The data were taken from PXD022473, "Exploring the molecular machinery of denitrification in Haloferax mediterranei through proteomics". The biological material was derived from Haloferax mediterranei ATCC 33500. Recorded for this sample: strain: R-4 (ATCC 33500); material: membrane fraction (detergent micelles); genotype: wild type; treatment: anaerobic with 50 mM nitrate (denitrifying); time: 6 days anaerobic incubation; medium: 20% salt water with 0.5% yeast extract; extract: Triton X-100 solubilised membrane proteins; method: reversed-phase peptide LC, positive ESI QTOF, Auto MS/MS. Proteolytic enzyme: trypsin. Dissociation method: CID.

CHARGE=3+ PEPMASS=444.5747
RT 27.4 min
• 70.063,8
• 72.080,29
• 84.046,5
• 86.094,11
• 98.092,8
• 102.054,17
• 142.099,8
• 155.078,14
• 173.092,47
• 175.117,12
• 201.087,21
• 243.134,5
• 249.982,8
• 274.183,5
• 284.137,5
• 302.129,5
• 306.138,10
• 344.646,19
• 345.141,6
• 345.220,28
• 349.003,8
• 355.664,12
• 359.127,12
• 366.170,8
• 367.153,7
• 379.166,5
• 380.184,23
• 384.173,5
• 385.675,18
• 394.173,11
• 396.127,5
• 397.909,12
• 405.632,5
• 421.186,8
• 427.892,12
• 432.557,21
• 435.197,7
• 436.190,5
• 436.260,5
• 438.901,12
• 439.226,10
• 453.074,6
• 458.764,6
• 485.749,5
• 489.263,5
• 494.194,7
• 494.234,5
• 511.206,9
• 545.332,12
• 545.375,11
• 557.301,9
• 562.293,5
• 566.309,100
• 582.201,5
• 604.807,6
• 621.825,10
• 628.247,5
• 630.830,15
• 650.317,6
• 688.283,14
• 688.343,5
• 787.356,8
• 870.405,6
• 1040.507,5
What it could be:
#1 AETDRDVTVAVR: 90%
Mass error: +13.6 ppm
Intensity explained: 55%
Bond coverage: 8 of 11
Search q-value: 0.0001
Precursor neutral mass: 1330.702 Da
Marked peaks:
• 70.063,8 = none
• 72.080,29 = V immonium
• 84.046,5 = none
• 86.094,11 = none
• 98.092,8 = none
• 102.054,17 = E immonium
• 142.099,8 = none
• 155.078,14 = none
• 173.092,47 = a2
• 175.117,12 = y1
• 201.087,21 = b2
• 243.134,5 = none
• 249.982,8 = none
• 274.183,5 = y2
• 284.137,5 = none
• 302.129,5 = b3
• 306.138,10 = none
• 344.646,19 = b6(2+)
• 345.141,6 = none
• 345.220,28 = y3
• 349.003,8 = none
• 355.664,12 = none
• 359.127,12 = none
• 366.170,8 = none
• 367.153,7 = none
• 379.166,5 = none
• 380.184,23 = none
• 384.173,5 = none
• 385.675,18 = b7-NH3(2+)
• 394.173,11 = b7(2+)
• 396.127,5 = none
• 397.909,12 = none
• 405.632,5 = none
• 421.186,8 = none
• 427.892,12 = none
• 432.557,21 = none
• 435.197,7 = none
• 436.190,5 = b8-NH3(2+)
• 436.260,5 = none
• 438.901,12 = prec-NH3(3+)
• 439.226,10 = none
• 453.074,6 = none
• 458.764,6 = none
• 485.749,5 = none
• 489.263,5 = none
• 494.194,7 = none
• 494.234,5 = b9(2+)
• 511.206,9 = none
• 545.332,12 = y5
• 545.375,11 = none
• 557.301,9 = y10-H2O(2+)
• 562.293,5 = none
• 566.309,100 = y10(2+)
• 582.201,5 = none
• 604.807,6 = none
• 621.825,10 = y11-H2O(2+)
• 628.247,5 = none
• 630.830,15 = y11(2+)
• 650.317,6 = none
• 688.283,14 = b6
• 688.343,5 = none
• 787.356,8 = b7
• 870.405,6 = b8-H2O
• 1040.507,5 = b10-H2O